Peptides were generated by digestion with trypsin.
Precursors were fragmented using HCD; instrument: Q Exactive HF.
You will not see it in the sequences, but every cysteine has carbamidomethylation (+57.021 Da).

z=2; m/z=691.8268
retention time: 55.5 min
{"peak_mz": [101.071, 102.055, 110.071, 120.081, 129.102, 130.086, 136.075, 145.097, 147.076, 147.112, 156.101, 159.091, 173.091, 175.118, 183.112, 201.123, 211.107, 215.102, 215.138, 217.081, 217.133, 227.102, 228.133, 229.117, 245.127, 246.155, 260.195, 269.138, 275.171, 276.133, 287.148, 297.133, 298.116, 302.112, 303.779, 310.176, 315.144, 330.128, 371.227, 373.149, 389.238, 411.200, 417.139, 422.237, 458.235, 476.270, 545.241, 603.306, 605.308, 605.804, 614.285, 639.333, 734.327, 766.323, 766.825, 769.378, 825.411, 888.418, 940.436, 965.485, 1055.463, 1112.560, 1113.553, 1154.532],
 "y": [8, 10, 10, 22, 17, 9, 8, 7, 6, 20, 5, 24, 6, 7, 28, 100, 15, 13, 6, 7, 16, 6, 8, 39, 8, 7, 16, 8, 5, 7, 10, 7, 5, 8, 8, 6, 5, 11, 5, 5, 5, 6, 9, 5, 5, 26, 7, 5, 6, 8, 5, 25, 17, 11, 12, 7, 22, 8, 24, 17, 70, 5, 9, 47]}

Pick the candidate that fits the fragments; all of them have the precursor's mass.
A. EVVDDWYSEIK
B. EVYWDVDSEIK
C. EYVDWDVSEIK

(A)

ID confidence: confident, 99%
Labelled peaks: a1 = 102.06; y1-H2O = 129.10; y1-NH3 = 130.09; imm. Y = 136.08; y1 = 147.11; imm. W = 159.09; a2 = 201.12; b2-H2O = 211.11; int VD = 215.10; int SE = 217.08; b2 = 229.12; y2 = 260.20; int DW = 302.11; b3-H2O = 310.18; int VDD = 330.13; y3-H2O = 371.23; y3 = 389.24; int DDW = 417.14; y4 = 476.27; y5 = 639.33; y6 = 825.41; y7 = 940.44; y8 = 1055.46; y9 = 1154.53